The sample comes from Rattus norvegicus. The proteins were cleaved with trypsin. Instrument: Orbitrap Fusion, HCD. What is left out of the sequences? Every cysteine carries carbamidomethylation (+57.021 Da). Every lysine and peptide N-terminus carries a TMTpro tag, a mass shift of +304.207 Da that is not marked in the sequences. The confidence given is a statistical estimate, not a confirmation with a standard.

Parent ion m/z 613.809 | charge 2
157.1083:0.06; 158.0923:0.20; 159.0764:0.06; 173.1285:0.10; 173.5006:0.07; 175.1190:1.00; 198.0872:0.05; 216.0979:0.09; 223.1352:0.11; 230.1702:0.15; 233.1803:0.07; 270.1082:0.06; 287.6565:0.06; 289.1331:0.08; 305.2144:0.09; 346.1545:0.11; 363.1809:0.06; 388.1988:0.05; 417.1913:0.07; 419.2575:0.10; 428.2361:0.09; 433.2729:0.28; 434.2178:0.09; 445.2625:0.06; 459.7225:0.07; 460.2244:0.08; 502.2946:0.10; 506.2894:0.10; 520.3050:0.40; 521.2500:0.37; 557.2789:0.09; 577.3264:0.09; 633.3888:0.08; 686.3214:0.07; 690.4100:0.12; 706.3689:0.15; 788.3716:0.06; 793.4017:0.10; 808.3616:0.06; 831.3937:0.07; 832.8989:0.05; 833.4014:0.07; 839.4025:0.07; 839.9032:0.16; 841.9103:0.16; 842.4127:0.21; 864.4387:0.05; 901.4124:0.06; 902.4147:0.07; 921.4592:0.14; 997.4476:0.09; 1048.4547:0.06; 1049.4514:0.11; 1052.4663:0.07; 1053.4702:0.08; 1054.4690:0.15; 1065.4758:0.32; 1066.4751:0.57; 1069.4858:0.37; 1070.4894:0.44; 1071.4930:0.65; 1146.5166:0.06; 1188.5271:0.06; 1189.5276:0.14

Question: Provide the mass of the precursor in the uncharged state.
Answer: 1225.603 Da, obtained as 2 × (m/z − 1.00728).

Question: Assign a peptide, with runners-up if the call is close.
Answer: NSAESAGMR (0.99)

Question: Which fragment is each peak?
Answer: 157.11 -> y1-H2O, 158.09 -> y1-NH3, 175.12 -> y1, 198.09 -> internal-SAG-H2O, 216.10 -> internal-SAG, 289.13 -> y2-NH3, 305.21 -> cleaved tag, 346.15 -> y3-NH3, 363.18 -> y3, 417.19 -> y4-NH3, 419.26 -> b1, 434.22 -> y4, 506.29 -> b2, 521.25 -> y5, 577.33 -> b3, 706.37 -> b4, 793.40 -> b5, 808.36 -> y8, 864.44 -> b6, 921.46 -> b7

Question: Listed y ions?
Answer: y1, y3, y4, y5 and y8.